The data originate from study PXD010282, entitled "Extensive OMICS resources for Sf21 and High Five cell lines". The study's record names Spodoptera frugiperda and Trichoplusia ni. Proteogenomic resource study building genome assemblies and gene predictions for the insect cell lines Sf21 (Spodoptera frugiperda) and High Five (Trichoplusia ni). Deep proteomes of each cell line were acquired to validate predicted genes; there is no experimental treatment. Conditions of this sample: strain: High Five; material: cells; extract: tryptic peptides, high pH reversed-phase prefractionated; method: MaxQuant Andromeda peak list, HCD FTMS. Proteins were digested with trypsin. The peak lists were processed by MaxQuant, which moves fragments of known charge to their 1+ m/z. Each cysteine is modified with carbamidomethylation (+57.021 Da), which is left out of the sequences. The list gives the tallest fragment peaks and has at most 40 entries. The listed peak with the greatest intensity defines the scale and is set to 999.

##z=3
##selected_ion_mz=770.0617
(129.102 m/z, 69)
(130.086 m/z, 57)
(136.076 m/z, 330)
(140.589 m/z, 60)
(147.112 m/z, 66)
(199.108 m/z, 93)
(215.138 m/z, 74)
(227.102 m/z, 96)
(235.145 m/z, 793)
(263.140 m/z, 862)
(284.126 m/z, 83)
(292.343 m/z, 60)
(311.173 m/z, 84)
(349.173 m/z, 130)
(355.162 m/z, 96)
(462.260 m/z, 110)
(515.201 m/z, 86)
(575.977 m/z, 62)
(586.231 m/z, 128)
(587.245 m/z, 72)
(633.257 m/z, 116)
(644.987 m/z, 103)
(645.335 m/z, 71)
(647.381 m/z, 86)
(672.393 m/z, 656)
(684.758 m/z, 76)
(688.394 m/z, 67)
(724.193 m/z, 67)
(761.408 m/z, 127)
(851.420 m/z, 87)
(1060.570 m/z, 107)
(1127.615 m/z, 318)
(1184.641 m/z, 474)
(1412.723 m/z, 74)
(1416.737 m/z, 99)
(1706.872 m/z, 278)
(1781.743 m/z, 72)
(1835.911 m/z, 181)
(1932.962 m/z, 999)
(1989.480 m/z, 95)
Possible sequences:
#1 VYLPEGAYDLQEEIKNDAIK (prob. 0.90)
Modifications: none | Formula: C104H162N24O35 | Calculated mass: 2307.1634 Da | Intensity explained: 55% | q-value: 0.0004 | Protein: Antichymotrypsin-2-like isoform X1 (LOC113492637, A0A7E5VCJ0) | Protein positions: 131-150 | Taxon: Trichoplusia ni | Measured neutral mass: 2307.163 Da | Residues the ladder does not order: V1-Y2, G6-I14, K15-I19
Identified fragments: 129.102 = y1-H2O | 130.086 = y1-NH3 | 136.076 = imm. Y | 147.112 = y1 | 199.108 = internal PE-CO | 227.102 = internal PE | 235.145 = a2 | 263.140 = b2 | 284.126 = internal PEG | 355.162 = internal PEGA | 633.257 = internal PEGAYD | 688.394 = y6 | 1706.872 = y15 | 1835.911 = y16 | 1932.962 = y17